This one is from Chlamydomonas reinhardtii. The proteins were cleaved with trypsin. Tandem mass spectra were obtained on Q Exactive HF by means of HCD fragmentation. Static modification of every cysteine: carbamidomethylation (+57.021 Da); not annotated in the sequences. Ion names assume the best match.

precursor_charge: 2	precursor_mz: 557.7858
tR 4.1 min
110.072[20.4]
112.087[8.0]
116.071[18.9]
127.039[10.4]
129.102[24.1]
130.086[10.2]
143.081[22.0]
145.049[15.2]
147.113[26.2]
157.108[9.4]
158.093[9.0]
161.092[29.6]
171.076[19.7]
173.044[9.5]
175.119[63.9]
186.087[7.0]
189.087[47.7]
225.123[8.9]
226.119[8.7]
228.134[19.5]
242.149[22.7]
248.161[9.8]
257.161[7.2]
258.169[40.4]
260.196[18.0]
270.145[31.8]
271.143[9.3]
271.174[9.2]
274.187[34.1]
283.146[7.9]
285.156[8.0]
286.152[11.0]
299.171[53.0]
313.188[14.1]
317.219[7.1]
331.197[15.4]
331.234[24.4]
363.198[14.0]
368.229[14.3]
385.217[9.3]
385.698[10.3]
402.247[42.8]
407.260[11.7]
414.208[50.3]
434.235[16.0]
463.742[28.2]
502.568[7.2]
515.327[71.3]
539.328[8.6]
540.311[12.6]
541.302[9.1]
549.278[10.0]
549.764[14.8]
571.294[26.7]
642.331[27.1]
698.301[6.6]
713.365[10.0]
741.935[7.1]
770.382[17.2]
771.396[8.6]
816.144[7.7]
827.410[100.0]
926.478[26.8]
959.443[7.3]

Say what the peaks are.
175.119 [y(1)], 363.198 [y(3)], 434.235 [y(4)], 571.294 [y(5)], 642.331 [y(6)], 713.365 [y(7)], 770.382 [y(8)], 385.698 [y(8)^2], 827.410 [y(9)], 414.208 [y(9)^2], 926.478 [y(10)], 463.742 [y(10)^2], 189.087 [b(2)], 157.108 [y(1)-H2O], 158.093 [y(1)-NH3], 171.076 [b(2)-H2O], 270.145 [b(3)-H2O], 161.092 [a(2)], 143.081 [AA internal], 186.087 [GGA internal], 285.156 [VGGA internal], 110.072 [immonium H], 112.087 [immonium R-NH3]

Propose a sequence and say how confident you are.
STVGGAAHASTR [99%]

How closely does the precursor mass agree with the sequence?
m/z calculated: 557.7836. Resulting error: +3.9 ppm.